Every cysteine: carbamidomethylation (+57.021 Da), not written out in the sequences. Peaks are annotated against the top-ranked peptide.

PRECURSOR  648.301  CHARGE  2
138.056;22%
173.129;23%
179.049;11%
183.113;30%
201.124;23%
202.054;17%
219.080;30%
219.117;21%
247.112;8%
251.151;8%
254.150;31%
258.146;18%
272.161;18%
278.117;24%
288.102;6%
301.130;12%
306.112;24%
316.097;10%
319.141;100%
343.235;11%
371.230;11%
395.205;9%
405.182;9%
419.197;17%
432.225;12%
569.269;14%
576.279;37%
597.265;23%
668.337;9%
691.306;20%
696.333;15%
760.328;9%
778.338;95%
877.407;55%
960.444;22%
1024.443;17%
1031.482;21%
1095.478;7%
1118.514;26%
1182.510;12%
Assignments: 319.141 = y2, 778.338 = y7, 877.407 = y8, 576.279 = y5, 254.150 = b3-18, 219.080 = int. AM[+15.9949], 183.113 = b2-18, 1118.514 = y11-64, 306.112 = int. SAM[+15.9949], 201.124 = b2, 173.129 = a2, 960.444 = y9-64, 1031.482 = y10-64, 219.117 = int. M[+15.9949]V-28, 691.306 = y6, 258.146 = int. GSL, 272.161 = b3, 1024.443 = y9, 419.197 = b4, 1182.510 = y11, 432.225 = y3, 301.130 = y2-18, 760.328 = y7-18, 395.205 = int. GSLH, 405.182 = int. SAM[+15.9949]V, 251.151 = int. LH, 247.112 = int. M[+15.9949]V, 1095.478 = y10, 288.102 = int. SAM[+15.9949]-18
Peptide call: ISAM[+15.9949]VSDGSLHY (very high)
Mods: oxidation on M4
Elemental formula: C55H86N14O20S
Calculated mass: 1294.5864 Da
Explained intensity: 81%
Backbone bonds with an ion: 9 of 11
Protein's organism: Caenorhabditis elegans

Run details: The sample derives from Caenorhabditis elegans. Experimental condition: strain: syp-4::ha(ie29); gfp::cosa-1(meIs8); genotype: HA-tagged SYP-4, GFP-tagged COSA-1; material: meiotic nuclei from germline; time: young adult (48 hours after L1); medium: peptone-enriched nematode growth medium with E. coli OP50; treatment: bait: anti-HA antibody (SYP-4::HA); extract: anti-HA immunoprecipitation, in-gel digestion. Protease used: chymotrypsin.